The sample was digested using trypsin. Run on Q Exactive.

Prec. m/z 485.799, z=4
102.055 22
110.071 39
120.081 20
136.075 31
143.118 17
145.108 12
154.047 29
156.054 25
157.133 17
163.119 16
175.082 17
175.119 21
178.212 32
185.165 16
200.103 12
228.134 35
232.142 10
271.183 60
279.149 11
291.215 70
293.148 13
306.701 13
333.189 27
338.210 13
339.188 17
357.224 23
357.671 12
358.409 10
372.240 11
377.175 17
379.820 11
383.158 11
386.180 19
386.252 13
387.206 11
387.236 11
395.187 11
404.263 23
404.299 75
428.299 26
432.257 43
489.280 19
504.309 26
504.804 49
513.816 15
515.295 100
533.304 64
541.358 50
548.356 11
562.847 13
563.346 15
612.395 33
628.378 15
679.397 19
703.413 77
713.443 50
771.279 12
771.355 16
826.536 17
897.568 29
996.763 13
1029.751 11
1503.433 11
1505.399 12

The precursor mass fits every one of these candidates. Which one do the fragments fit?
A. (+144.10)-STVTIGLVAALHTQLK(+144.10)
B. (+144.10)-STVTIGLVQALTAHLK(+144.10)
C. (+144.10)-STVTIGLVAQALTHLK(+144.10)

B

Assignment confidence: high, 99%
Explained peaks:
- immonium H, 110.071
- cleaved tag, 145.108
- int QA, 200.103
- int VQ, 228.134
- b1+, 232.142
- y3++, 271.183
- y1+, 291.215
- y4++, 306.701
- b2+, 333.189
- y5++, 357.224
- a3+, 404.263
- y2+, 404.299
- b3+, 432.257
- y8-H2O++, 504.309
- y8-NH3++, 504.804
- b4-H2O+, 515.295
- b4+, 533.304
- y3+, 541.358
- y9++, 562.847
- y9++ 13C, 563.346
- y4+, 612.395
- b5-H2O+, 628.378
- b6+, 703.413
- y5+, 713.443
- y7+, 897.568